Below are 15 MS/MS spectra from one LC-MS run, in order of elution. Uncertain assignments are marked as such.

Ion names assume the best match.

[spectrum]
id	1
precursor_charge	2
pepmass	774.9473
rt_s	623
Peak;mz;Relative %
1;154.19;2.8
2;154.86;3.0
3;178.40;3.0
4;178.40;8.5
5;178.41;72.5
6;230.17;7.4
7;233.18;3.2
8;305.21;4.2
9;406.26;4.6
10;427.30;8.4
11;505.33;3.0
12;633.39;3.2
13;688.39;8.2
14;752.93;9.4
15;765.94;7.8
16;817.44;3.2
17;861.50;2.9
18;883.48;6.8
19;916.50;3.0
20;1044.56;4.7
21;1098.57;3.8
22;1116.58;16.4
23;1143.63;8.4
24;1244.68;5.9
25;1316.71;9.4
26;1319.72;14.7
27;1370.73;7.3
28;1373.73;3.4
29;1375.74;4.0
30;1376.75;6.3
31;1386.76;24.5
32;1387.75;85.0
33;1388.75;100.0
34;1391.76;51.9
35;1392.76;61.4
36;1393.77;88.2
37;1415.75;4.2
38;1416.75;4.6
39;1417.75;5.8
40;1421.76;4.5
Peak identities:
m/z 305.21: whole tag
m/z 406.26: b1
m/z 505.33: b2
m/z 633.39: b3
m/z 765.94: precursor-H2O++
m/z 817.44: y4
m/z 883.48: b5
m/z 916.50: y5
m/z 1044.56: y6
m/z 1098.57: b7
m/z 1143.63: y7
Match: (tmtpro)-TVQVEQSK(tmtpro) with a sodium ion in place of a proton (+21.982 Da) (unlocalised) (0.40)

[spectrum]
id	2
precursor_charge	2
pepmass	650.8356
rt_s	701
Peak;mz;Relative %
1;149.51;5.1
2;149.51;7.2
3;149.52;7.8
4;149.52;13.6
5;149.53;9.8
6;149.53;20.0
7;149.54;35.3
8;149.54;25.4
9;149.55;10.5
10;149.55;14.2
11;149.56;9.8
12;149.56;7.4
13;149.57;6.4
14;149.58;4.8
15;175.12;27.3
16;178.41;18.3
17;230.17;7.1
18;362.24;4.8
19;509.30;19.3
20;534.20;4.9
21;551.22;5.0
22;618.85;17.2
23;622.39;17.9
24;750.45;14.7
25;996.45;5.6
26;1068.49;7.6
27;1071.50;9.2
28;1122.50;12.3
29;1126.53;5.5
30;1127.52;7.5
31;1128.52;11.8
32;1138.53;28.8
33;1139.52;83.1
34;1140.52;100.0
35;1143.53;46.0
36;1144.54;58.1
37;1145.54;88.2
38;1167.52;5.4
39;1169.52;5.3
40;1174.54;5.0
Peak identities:
m/z 175.12: y1
m/z 362.24: b1
m/z 509.30: b2
m/z 534.20: y4-NH3
m/z 551.22: y4
m/z 622.39: b3
m/z 750.45: b4
Match: (tmtpro)-GFIQC(cam)SER (0.75)

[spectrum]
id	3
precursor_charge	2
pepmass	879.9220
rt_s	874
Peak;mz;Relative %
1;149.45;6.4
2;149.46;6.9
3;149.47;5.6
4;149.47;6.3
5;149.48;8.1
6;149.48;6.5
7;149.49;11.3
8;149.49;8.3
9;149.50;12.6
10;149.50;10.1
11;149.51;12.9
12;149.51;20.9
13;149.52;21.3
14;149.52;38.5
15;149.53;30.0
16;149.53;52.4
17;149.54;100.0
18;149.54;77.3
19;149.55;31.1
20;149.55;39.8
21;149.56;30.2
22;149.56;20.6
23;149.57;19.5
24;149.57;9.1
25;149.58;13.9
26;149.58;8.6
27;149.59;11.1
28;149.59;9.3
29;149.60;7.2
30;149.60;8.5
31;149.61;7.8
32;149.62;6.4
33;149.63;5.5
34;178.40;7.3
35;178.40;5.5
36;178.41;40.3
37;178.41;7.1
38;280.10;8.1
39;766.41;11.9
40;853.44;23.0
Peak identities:
m/z 280.10: y2
m/z 766.41: b4
m/z 853.44: b5
Match: (tmtpro)-MTTQSPLNQSSM(ox)N (0.50)

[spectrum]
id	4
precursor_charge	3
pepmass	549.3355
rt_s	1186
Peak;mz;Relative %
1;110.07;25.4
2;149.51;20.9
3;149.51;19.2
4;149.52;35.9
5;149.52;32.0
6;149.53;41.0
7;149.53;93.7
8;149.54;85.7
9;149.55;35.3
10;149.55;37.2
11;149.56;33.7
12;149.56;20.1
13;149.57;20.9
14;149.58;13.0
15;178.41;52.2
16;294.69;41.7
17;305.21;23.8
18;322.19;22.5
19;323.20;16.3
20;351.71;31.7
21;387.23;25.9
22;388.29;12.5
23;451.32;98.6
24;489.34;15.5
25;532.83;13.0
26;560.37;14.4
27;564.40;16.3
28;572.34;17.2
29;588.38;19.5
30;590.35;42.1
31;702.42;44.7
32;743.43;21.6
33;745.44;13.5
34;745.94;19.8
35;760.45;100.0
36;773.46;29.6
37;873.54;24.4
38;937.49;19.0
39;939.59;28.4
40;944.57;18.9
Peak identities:
m/z 110.07: immonium H
m/z 294.69: y2++
m/z 305.21: whole tag
m/z 323.20: y3++
m/z 351.71: y4++
m/z 387.23: y5++
m/z 451.32: y1
m/z 588.38: y2
m/z 590.35: b3
m/z 702.42: y4
m/z 760.45: b5
m/z 773.46: y5
m/z 873.54: b6
m/z 944.57: b7
Match: (tmtpro)-PTSLGLAGGHK(tmtpro) (0.99)
Mass error: +2.3 ppm; Explained intensity: 42%; Species: Homo sapiens

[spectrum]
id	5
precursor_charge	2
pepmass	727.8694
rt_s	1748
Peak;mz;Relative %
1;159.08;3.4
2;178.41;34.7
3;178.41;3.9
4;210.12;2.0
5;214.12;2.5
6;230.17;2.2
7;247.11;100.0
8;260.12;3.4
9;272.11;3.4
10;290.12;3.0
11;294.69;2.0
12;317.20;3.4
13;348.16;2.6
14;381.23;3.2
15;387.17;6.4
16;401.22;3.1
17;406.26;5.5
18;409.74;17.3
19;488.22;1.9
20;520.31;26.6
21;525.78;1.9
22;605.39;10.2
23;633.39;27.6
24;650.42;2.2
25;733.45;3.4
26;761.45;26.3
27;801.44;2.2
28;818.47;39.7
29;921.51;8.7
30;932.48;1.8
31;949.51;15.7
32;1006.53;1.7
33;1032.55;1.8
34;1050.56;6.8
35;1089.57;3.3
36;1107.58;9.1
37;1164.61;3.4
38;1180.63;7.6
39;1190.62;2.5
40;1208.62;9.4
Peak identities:
m/z 159.08: int. TG
m/z 247.11: y2
m/z 260.12: int. TGT
m/z 272.11: int. GMT-H2O
m/z 290.12: int. GMT
m/z 348.16: y3
m/z 387.17: y4-H2O
m/z 406.26: b1
m/z 488.22: y5-H2O
m/z 520.31: b2
m/z 605.39: a3
m/z 633.39: b3
m/z 733.45: a4
m/z 761.45: b4
m/z 801.44: b5-NH3
m/z 818.47: b5
m/z 921.51: a6
m/z 932.48: b6-NH3
m/z 949.51: b6
m/z 1032.55: b7-H2O
m/z 1050.56: b7
m/z 1089.57: b8-H2O
m/z 1107.58: b8
m/z 1180.63: a9
m/z 1190.62: b9-H2O
m/z 1208.62: b9
Match: (tmtpro)-TNIQGMTGTPM (0.99)
Mass error: +0.9 ppm; Explained intensity: 80%; Species: Homo sapiens

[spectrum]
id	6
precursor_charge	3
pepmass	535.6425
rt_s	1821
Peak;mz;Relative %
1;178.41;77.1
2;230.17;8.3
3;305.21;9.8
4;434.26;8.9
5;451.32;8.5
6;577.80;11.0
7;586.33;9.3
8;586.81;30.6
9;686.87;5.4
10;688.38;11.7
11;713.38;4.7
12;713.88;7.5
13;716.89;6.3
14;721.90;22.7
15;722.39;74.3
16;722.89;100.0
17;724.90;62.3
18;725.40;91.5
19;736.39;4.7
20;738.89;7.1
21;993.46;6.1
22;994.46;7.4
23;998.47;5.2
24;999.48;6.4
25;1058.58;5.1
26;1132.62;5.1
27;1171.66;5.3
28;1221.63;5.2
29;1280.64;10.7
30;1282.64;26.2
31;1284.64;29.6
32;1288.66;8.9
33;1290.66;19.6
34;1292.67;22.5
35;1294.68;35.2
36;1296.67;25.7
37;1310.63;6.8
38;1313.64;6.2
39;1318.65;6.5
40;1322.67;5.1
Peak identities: no assignments
Match: no reliable match

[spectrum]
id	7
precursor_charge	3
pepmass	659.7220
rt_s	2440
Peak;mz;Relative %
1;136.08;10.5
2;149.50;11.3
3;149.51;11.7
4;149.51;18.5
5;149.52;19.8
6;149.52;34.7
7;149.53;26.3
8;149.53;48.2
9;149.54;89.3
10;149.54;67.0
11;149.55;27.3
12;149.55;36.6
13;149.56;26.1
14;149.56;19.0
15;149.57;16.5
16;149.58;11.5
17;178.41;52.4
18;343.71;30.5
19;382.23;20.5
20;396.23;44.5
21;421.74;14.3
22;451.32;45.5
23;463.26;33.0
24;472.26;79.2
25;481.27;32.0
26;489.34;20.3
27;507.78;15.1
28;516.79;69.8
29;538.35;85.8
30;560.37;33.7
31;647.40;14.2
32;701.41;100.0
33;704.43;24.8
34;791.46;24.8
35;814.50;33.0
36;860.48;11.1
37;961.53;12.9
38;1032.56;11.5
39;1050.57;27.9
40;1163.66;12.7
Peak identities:
m/z 136.08: immonium Y
m/z 451.32: y1
m/z 489.34: b2
m/z 538.35: y2
m/z 560.37: b3
m/z 647.40: b4
m/z 701.41: y3
m/z 704.43: b5
m/z 791.46: b6
m/z 814.50: y4
m/z 860.48: b7-H2O
m/z 961.53: b8-H2O
m/z 1032.56: b9-H2O
m/z 1050.57: b9
m/z 1163.66: b10
Match: (tmtpro)-AIASGSSTALLYSK(tmtpro) (0.99)
Mass error: +0.1 ppm; Explained intensity: 35%; Species: Homo sapiens

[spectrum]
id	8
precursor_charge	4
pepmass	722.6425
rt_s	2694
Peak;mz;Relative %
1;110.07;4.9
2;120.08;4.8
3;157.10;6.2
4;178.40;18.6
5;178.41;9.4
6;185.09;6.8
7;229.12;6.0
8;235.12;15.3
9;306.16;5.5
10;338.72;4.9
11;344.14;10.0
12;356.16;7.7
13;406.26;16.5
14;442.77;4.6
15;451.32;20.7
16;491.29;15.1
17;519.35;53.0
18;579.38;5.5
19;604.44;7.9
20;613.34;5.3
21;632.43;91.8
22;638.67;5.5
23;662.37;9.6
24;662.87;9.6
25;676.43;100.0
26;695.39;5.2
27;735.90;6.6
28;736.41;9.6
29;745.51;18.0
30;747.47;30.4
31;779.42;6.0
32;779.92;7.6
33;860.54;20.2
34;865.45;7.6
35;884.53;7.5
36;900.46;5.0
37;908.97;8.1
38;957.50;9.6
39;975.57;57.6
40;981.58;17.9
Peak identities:
m/z 110.07: immonium H
m/z 120.08: immonium F
m/z 157.10: int. PS-CO
m/z 185.09: int. PS
m/z 229.12: int. ID
m/z 235.12: int. PH
m/z 306.16: int. PHA
m/z 338.72: y3++
m/z 344.14: int. IDD
m/z 356.16: int. PSGN
m/z 406.26: b1
m/z 442.77: y5++
m/z 451.32: y1
m/z 491.29: y6++
m/z 519.35: b2
m/z 579.38: y2
m/z 604.44: a3
m/z 632.43: b3
m/z 662.37: y9++
m/z 662.87: y9++ isotope
m/z 676.43: y3
m/z 735.90: y10++
m/z 736.41: y10++ isotope
m/z 745.51: b4
m/z 747.47: y4
m/z 779.42: y11++
m/z 779.92: y11++ isotope
m/z 860.54: b5
m/z 884.53: y5
m/z 975.57: b6
m/z 981.58: y6
Match: (tmtpro)-TLIIDDPSGNSFVENPHAPQK(tmtpro) (0.99)
Mass error: +1.3 ppm; Explained intensity: 89%; Species: Homo sapiens

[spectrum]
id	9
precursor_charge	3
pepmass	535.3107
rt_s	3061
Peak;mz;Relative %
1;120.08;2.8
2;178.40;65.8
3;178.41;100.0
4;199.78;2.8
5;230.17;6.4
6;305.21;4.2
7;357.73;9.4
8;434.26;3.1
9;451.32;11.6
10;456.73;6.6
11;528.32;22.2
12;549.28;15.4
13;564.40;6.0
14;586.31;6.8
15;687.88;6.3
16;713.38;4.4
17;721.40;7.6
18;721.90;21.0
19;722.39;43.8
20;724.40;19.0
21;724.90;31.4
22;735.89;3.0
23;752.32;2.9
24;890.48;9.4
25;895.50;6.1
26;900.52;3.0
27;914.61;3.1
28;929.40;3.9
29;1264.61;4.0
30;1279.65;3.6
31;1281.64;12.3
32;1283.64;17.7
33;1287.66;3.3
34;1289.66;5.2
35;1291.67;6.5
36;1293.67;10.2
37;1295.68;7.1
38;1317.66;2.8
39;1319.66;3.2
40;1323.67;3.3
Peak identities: no assignments
Match: none found

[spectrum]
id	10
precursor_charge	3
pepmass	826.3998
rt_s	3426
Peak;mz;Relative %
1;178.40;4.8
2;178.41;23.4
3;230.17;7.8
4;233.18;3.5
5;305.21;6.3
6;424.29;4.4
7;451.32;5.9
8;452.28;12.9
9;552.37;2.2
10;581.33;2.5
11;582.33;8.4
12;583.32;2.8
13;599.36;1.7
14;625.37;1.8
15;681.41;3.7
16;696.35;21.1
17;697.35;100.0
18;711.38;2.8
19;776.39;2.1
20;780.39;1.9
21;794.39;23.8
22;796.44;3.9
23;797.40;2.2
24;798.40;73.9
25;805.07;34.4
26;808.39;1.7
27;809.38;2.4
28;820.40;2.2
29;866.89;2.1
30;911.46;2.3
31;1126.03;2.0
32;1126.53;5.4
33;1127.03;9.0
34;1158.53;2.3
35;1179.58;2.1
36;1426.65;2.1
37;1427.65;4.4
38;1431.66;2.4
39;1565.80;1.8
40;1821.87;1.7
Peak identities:
m/z 305.21: whole tag
m/z 424.29: a1
m/z 451.32: y1
m/z 452.28: b1
m/z 552.37: y2
m/z 583.32: b2
m/z 681.41: y3
m/z 711.38: b3
m/z 796.44: y4
m/z 805.07: precursor-CH4SO+++
m/z 809.38: b4-NH3
m/z 820.40: precursor-H2O+++
m/z 1179.58: y7
Match: (tmtpro)-FMQDPM(ox)EVFVDDETK(tmtpro) with a sodium ion in place of a proton (+21.982 Da); the site is not settled (0.40)

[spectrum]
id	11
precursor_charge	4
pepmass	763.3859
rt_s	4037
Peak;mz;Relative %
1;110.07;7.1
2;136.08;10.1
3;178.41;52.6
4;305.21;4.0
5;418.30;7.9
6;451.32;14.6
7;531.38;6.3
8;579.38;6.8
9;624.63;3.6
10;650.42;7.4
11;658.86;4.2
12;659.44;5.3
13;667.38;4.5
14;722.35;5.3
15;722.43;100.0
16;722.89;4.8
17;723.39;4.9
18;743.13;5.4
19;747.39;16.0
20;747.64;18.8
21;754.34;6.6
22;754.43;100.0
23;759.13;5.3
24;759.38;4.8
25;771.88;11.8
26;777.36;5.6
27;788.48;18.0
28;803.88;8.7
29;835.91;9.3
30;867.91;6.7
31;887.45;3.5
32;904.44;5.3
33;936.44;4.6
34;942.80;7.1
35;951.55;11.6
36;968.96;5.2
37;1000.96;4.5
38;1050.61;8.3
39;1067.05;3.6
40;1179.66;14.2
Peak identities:
m/z 110.07: immonium H
m/z 136.08: immonium Y
m/z 305.21: whole tag
m/z 418.30: b1
m/z 451.32: y1
m/z 531.38: b2
m/z 579.38: y2
m/z 624.63: y14+++
m/z 650.42: y3
m/z 658.86: b8++
m/z 659.44: b3
m/z 722.35: y11-CH4SO++
m/z 722.89: b9++
m/z 723.39: b9++ isotope
m/z 747.39: precursor-CH4SO++++
m/z 747.64: precursor-CH4SO++++ isotope
m/z 754.34: y11++
m/z 759.13: precursor-NH3++++
m/z 759.38: precursor-NH3++++ isotope
m/z 771.88: y12-CH4SO++
m/z 788.48: b4
m/z 803.88: y12++
m/z 835.91: y13-CH4SO++
m/z 867.91: y13++
m/z 904.44: y14-CH4SO++
m/z 936.44: y14++
m/z 951.55: b5
m/z 968.96: y15-CH4SO++
m/z 1000.96: y15++
m/z 1050.61: b6
m/z 1179.66: b7
Match: (tmtpro)-ILQEYVEHQVDDAMM(ox)ANAAQK(tmtpro) plus a sodium ion in place of a proton (+21.982 Da), site not determined (0.50); (tmtpro)-ILQEYVEHQVDDAM(ox)MANAAQK(tmtpro) plus a sodium ion in place of a proton (+21.982 Da), site not determined (0.40)
Same sequence; the site is what is uncertain.
Species: Homo sapiens

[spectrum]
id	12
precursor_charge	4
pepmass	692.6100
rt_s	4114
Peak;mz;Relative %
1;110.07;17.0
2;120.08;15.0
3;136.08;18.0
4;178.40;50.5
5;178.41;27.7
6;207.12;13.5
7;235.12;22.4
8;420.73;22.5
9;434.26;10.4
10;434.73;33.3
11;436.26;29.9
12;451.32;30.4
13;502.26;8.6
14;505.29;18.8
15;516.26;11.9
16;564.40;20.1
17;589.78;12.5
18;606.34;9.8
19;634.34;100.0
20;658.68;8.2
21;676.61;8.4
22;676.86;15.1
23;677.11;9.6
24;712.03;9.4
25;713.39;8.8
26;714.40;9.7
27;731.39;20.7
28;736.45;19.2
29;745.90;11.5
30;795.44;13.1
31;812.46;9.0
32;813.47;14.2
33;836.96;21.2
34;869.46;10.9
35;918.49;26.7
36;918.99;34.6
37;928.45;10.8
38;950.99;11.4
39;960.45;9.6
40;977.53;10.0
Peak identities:
m/z 110.07: immonium H
m/z 136.08: immonium Y
m/z 207.12: int. PH-CO
m/z 235.12: int. PH
m/z 434.26: b1
m/z 434.73: b5++
m/z 451.32: y1
m/z 505.29: b2
m/z 516.26: b6++
m/z 564.40: y2
m/z 589.78: b7++
m/z 606.34: a3
m/z 634.34: b3
m/z 676.61: precursor-CH4SO++++
m/z 676.86: precursor-CH4SO++++ isotope
m/z 677.11: precursor-CH4SO++++ 2nd isotope
m/z 712.03: y15+++
m/z 731.39: b4
m/z 736.45: y4
m/z 745.90: y10++
m/z 795.44: y11++
Match: (tmtpro)-EAEPHYM(ox)VLEYVDLGDLK(tmtpro) and a sodium ion in place of a proton (+21.982 Da), position not fixed by the fragments (0.90)
Species: Homo sapiens

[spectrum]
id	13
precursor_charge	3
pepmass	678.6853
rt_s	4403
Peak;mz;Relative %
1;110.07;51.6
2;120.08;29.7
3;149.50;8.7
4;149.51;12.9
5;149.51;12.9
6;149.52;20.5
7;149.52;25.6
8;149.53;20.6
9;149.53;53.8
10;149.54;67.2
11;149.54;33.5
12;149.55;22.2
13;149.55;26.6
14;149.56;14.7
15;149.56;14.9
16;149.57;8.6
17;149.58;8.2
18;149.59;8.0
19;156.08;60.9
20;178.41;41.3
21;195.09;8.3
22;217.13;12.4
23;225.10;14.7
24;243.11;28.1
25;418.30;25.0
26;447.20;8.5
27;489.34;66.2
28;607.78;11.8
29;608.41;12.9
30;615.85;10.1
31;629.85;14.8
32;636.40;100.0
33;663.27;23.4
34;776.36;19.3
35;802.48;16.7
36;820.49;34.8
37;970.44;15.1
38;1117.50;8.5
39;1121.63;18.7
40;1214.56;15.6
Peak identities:
m/z 110.07: immonium H
m/z 120.08: immonium F
m/z 156.08: y1
m/z 195.09: int. GH
m/z 225.10: y2-H2O
m/z 243.11: y2
m/z 418.30: b1
m/z 447.20: y4
m/z 489.34: b2
m/z 607.78: y11++
m/z 608.41: a3
m/z 629.85: b9++
m/z 636.40: b3
m/z 663.27: y6
m/z 776.36: y7
m/z 802.48: b5-H2O
m/z 820.49: b5
m/z 970.44: y9
m/z 1117.50: y10
m/z 1121.63: b8
m/z 1214.56: y11
Match: (tmtpro)-LAFPSPFGHLSEGFSH (0.99)
Mass error: +0.5 ppm; Explained intensity: 58%; Species: Homo sapiens

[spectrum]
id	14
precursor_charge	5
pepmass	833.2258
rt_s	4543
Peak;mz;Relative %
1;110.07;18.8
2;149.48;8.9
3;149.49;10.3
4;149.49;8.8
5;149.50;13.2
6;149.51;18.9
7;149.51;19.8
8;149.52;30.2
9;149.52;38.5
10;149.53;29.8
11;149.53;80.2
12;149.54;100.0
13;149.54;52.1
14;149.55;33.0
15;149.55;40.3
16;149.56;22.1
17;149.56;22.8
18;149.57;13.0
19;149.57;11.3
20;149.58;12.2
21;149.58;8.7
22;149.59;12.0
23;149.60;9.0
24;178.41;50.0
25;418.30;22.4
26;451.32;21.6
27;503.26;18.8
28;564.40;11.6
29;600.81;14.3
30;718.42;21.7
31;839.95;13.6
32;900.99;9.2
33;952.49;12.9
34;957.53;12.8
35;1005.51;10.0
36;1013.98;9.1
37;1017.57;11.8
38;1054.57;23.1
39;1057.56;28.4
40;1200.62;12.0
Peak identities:
m/z 110.07: immonium H
m/z 418.30: b1
m/z 451.32: y1
m/z 718.42: b3
m/z 1017.57: b6
m/z 1054.57: y6
Match: (tmtpro)-IWNLEGVQTAHFVLHSPGM(ox)SVC(cam)WHPEETFK(tmtpro) isolated at M+1 (0.35); (tmtpro)-IWNLEGVQTAHFVLHSP(ox)GMSVC(cam)WHPEETFK(tmtpro) isolated at M+1 (0.15)
Same sequence; the site is what is uncertain.

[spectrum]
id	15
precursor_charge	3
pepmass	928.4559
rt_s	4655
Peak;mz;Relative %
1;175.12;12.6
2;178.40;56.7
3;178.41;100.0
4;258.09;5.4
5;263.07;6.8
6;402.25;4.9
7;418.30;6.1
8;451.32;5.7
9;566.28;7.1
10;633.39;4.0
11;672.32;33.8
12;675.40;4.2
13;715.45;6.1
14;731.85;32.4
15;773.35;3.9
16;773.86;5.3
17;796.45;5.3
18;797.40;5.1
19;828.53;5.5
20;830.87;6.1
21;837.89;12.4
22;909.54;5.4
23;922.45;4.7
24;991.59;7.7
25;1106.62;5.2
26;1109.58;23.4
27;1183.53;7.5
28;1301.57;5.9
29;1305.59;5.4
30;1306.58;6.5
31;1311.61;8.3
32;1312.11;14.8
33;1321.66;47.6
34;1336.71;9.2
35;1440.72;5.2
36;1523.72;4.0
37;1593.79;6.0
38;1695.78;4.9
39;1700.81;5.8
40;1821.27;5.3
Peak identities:
m/z 175.12: y1
m/z 418.30: b1
m/z 633.39: b4
m/z 773.35: y13++
m/z 773.86: y13++ isotope
m/z 796.45: b5
m/z 830.87: y14++
m/z 909.54: b6
m/z 922.45: precursor-H2O+++
m/z 1109.58: y9
m/z 1183.53: y21++
m/z 1321.66: y11
Match: (tmtpro)-LSGAYLVDDSDPDTSLFINVC(cam)R, carrying a sodium ion in place of a proton (+21.982 Da) at an undetermined site (0.40)

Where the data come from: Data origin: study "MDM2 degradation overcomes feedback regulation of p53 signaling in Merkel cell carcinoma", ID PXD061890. The sample was obtained from Homo sapiens. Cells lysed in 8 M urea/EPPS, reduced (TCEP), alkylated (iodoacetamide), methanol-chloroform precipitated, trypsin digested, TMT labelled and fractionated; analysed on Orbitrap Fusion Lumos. For digestion, trypsin was used. The peptide ions were fragmented by HCD; the mass spectrometer was Orbitrap Fusion Lumos.